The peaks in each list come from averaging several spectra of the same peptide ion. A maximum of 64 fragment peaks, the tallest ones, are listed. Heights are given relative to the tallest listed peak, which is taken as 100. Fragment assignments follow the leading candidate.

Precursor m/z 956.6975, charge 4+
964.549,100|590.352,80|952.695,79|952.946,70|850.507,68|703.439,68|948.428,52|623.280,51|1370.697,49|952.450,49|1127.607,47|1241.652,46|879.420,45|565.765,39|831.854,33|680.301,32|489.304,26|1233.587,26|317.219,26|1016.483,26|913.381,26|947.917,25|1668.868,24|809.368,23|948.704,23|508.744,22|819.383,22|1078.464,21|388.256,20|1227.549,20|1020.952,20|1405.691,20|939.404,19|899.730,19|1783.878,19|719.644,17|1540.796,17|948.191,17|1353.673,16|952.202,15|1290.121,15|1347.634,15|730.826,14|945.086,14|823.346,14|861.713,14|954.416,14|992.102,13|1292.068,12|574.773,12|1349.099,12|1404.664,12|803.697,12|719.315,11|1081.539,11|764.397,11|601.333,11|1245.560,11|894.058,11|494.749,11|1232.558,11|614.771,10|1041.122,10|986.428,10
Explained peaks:
317.219 → y3
388.256 → y4
489.304 → y5
590.352 → y6
703.439 → y7
850.507 → y8
964.549 → y9
1127.607 → y10
1241.652 → y11
1370.697 → y12
1540.796 → y14
1668.868 → y16
1783.878 → y17
1081.539 → y20²⁺
1290.121 → y24²⁺
1347.634 → y25²⁺
1404.664 → y26²⁺
1232.558 → y34³⁺
601.333 → b6
764.397 → b7
879.420 → b8
1016.483 → b9
508.744 → b9²⁺
565.765 → b10²⁺
1245.560 → b11
623.280 → b11²⁺
680.301 → b12²⁺
730.826 → b13²⁺
831.854 → b15²⁺
913.381 → b16²⁺
1020.952 → b18²⁺
1078.464 → b19²⁺
719.315 → b19³⁺
1227.549 → b23²⁺
1292.068 → b24²⁺
861.713 → b24³⁺
1349.099 → b25²⁺
899.730 → b25³⁺
992.102 → b27³⁺
1041.122 → b28³⁺
1353.673 → y12-NH3
614.771 → b11-NH3²⁺
823.346 → b15-NH3²⁺
952.202 → precursor-H2O⁴⁺
952.450 → precursor-NH3⁴⁺
719.644 → b19³⁺ M+1
952.695 → precursor-NH3⁴⁺ M+1
952.946 → precursor-NH3⁴⁺ M+2
Peptide matches:
  KGNTSLYDHNN[Deamidated]NTSDYSKN[Deamidated]GAGIENYNFITTAGLK	90%
  KGNTSLYDHN[Deamidated]NNTSDYSKN[Deamidated]GAGIENYNFITTAGLK	5%
The site of the modification is ambiguous.
PTMs: deamidation on N11 and deamidation on N19 | Molecular formula: C164H247N45O61 | Share of listed intensity explained: 82% | Protein match: Protease 7 (ompT, P09169) | Protein's organism: Escherichia coli | Order not fixed by the main ion series: G2-L6, S14-D15, S17-K18, G20-A21, G22-I23, G33-K35

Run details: Species sampled: Escherichia coli. The experiment used HCD for fragmentation.